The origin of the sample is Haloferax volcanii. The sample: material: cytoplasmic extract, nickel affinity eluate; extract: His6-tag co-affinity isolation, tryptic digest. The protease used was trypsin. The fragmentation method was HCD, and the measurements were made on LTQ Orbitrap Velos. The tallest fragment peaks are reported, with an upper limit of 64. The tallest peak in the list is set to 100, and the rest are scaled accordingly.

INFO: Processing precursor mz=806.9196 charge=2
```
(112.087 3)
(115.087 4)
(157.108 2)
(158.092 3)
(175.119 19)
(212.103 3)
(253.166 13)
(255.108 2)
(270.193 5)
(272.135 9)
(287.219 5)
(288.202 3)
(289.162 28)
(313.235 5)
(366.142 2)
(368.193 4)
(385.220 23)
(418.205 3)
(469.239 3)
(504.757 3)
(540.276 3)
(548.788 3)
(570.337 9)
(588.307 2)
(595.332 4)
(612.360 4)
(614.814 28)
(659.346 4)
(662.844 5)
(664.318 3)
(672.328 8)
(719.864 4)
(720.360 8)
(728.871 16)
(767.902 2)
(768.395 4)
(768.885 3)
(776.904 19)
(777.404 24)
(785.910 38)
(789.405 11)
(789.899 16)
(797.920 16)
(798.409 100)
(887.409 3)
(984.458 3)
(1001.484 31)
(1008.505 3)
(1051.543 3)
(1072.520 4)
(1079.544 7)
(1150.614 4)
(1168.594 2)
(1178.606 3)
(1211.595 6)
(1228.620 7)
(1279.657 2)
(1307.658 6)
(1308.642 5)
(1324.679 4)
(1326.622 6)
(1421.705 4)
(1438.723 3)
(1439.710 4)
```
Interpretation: LRDARPNMAAVENR
Confidence in the match: strong, 95%
Monoisotopic mass: 1611.8264 Da
Share of listed intensity explained: 66%
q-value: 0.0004
Order taken from the database: L1-R2, A4-R5, P6-M8
Ions assigned: 175.119 [y1], 289.162 [y2], 418.205 [y3], 588.307 [y5], 659.346 [y6], 1001.484 [y9], 1228.620 [y11], 614.814 [y11++], 672.328 [y12++], 270.193 [b2], 385.220 [b3], 612.360 [b5], 548.788 [b10++], 1324.679 [b12], 662.844 [b12++], 1438.723 [b13], 719.864 [b13++], 157.108 [y1-H2O], 158.092 [y1-NH3], 272.135 [y2-NH3], 887.409 [y8-NH3], 984.458 [y9-NH3], 1211.595 [y11-NH3], 1326.622 [y12-NH3], 253.166 [b2-NH3], 368.193 [b3-NH3], 595.332 [b5-NH3], 469.239 [b8-NH3++], 1008.505 [b9-NH3], 504.757 [b9-NH3++], 1079.544 [b10-NH3], 540.276 [b10-NH3++], 1178.606 [b11-NH3], 1307.658 [b12-NH3], 1421.705 [b13-NH3], 797.920 [prec-H2O++], 798.409 [prec-NH3++], 212.103 [internal PN], 112.087 [imm. R-NH3]